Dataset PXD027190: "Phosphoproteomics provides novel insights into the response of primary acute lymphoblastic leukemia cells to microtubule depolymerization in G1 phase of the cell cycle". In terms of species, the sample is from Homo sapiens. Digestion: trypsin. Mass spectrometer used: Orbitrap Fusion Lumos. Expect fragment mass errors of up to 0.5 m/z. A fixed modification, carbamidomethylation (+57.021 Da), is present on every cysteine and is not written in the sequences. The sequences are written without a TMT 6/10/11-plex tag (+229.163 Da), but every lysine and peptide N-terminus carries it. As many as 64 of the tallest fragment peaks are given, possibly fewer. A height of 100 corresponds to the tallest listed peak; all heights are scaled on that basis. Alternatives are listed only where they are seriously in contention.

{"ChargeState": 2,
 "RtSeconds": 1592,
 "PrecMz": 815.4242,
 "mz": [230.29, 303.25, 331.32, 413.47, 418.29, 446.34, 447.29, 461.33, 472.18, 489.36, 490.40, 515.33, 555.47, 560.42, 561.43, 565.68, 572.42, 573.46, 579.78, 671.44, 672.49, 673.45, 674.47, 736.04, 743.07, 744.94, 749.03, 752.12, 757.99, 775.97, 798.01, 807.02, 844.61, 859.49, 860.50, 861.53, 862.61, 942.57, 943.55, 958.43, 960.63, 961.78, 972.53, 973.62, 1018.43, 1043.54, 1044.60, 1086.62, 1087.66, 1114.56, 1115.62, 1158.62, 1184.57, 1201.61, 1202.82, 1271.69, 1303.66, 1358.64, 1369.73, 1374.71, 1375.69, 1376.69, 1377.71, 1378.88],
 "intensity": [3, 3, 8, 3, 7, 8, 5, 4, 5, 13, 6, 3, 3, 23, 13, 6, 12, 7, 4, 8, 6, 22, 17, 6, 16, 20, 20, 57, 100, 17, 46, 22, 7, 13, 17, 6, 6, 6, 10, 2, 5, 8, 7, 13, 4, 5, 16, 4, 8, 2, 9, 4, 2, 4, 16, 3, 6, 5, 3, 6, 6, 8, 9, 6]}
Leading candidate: TSAALSTVGS(+79.97)AISR (prob. 0.90); alternatively TSAALSTVGSAIS(+79.97)R (prob. 0.05)
Formula: C62[13C]4H118N18[15N]O26P
Calculated monoisotopic mass: 1628.8338 Da
Precursor mass error: +0.1 ppm
Protein match: Tumor protein D54 (TPD52L2, O43399)
Residues: 140-153
Residues the ladder does not order: S6-V8, G9-S10, A11-R14
What each peak is, taking the likeliest candidate: 446.34 [y4]; 331.32 [b1]; 418.29 [b2]; 489.36 [b3]; 560.42 [b4]; 673.45 [b5]; 960.63 [b8]; 1184.57 [b10]; 515.33 [y5-H3PO4]; 572.42 [y6-H3PO4]; 671.44 [y7-H3PO4]; 859.49 [y9-H3PO4]; 972.53 [y10-H3PO4]; 1043.54 [y11-H3PO4]; 1114.56 [y12-H3PO4]; 1201.61 [y13-H3PO4]; 942.57 [b8-H2O]; 1086.62 [b10-H3PO4]; 303.25 [a1]; 461.33 [a3]